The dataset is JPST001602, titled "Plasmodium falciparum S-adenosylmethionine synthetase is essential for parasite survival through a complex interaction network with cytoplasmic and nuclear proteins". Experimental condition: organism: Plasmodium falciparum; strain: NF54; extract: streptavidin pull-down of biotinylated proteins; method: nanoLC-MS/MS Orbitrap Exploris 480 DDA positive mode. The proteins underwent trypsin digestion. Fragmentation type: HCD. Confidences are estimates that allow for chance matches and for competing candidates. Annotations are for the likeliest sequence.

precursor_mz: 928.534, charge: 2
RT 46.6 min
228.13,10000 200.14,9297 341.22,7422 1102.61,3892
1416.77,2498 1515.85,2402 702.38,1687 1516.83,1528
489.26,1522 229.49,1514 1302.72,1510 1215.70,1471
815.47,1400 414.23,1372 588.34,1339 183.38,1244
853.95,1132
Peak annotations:
228.13  b2
200.14  a2
341.22  b3
1102.61  y10
1416.77  y13
1515.85  y14
702.38  y6
489.26  y4
1302.72  y12
1215.70  y11
815.47  y7
588.34  y5
ID: NIIVNSISSLINVVNEK (99%)
PTMs: none; Chemical formula: C81H142N22O27; Intensity explained: 87%; Bonds covered: 10 of 16; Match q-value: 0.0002; Observed mass: 1855.053 Da; Residues the ladder does not order: N1-I2, S8-L10, V14-K17